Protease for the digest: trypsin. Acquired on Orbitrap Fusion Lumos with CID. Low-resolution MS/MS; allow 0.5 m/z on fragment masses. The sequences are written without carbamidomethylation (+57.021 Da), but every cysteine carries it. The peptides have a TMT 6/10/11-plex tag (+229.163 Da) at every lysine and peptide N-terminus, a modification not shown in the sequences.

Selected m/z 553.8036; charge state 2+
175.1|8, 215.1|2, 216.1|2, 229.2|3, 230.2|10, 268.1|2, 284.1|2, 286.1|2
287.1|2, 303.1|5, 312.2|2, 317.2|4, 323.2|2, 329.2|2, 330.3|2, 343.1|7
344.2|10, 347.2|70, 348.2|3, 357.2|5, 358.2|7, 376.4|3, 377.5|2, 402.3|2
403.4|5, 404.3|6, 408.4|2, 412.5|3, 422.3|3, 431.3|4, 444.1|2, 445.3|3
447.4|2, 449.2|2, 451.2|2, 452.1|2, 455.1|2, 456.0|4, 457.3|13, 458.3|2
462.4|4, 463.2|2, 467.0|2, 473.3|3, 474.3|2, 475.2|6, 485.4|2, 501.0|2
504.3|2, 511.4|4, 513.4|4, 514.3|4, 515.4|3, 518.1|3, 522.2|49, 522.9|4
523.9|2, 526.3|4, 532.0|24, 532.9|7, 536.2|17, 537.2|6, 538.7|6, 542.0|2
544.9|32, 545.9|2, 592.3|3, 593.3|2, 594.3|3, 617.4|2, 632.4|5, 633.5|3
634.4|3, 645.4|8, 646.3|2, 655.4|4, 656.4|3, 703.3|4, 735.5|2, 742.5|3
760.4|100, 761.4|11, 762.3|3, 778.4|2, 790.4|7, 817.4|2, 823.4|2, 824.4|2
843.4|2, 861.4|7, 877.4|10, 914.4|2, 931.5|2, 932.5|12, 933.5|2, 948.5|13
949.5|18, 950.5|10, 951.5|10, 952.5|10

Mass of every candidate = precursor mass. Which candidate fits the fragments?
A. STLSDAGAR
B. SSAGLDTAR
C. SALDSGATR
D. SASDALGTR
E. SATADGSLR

B, namely SSAGLDTAR.

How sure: very strong
Explained peaks: 175.1 y1 | 317.2 b1 | 329.2 y3-H2O | 347.2 y3 | 404.3 b2 | 447.4 a3 | 457.3 b3-H2O | 458.3 b3-H2O 13C | 475.2 b3 | 544.9 p-H2O^2 | 632.4 y6 | 645.4 b5 | 646.3 b5 13C | 703.3 y7 | 742.5 b6-H2O | 760.4 b6 | 761.4 b6 13C | 790.4 y8 | 843.4 b7-H2O | 861.4 b7 | 914.4 b8-H2O | 932.5 b8 | 933.5 b8 13C